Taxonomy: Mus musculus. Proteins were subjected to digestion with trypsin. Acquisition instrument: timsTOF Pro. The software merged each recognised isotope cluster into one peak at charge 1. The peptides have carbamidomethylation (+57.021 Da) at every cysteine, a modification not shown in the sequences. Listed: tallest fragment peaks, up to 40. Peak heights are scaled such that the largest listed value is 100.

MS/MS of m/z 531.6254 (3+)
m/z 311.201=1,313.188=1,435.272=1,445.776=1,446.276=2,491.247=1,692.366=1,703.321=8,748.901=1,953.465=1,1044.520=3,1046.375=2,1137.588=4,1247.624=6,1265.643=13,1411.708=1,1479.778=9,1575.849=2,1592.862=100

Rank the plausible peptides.
IK(+86.04)QAILHPDTNEK - probable, 90%

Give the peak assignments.
int. QAI (313.188) | int. AILH (435.272) | b7(2+) (445.776) | y4 (491.247) | y6 (703.321) | y8 (953.465) | y10 (1137.588) | y11-H2O (1247.624) | y11 (1265.643) | y12 (1479.778) | precursor (1592.862)

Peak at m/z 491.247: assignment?
Assignment for m/z 491.247: y4, i.e. the last 4 residues (TNEK), charge 1+.

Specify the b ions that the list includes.
b7.